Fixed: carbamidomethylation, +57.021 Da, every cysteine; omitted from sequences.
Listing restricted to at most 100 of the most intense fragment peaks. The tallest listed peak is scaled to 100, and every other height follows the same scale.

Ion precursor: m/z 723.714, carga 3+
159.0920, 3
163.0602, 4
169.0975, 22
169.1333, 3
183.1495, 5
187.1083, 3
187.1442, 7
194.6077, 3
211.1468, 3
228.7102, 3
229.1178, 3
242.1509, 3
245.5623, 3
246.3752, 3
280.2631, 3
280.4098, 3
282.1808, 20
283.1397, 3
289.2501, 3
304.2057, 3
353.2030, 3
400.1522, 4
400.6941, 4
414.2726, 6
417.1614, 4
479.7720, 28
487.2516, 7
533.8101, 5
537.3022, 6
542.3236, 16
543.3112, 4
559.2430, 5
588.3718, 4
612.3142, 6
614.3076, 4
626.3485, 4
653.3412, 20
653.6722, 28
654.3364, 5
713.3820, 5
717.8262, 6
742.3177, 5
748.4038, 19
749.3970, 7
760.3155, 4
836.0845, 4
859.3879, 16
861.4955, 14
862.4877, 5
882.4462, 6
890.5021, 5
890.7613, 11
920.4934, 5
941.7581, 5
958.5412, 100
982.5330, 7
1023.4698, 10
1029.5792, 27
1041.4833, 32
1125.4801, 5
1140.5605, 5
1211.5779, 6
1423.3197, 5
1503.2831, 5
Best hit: PALPGTSTNSN(+0.98)VAPLCQITVK 60%; alternatively PALPGTSTN(+0.98)SNVAPLCQITVK 30%
These differ only in where the modification sits.
Source protein: Zinc finger and BTB domain-containing protein 38 (ZBTB38, Q8NAP3) | Position in protein: 822-842 | Taxon: Homo sapiens
Marked peaks (first sequence):
169.0975 → b2
242.1509 → int QI
282.1808 → b3
479.7720 → y8^2
537.3022 → b6
588.3718 → y5
612.3142 → int PLCQI
748.4038 → y6
861.4955 → y7
958.5412 → y8
1023.4698 → b11-H2O
1029.5792 → y9
1041.4833 → b11
1140.5605 → b12
1211.5779 → b13

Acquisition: The sample comes from Homo sapiens. Recorded for this sample: strain: U2OS; treatment: hydroxyurea; time: 2 h; extract: His10-SUMO-2 conjugate purification (denaturing). The proteins underwent trypsin digestion. How were the ions fragmented? By HCD.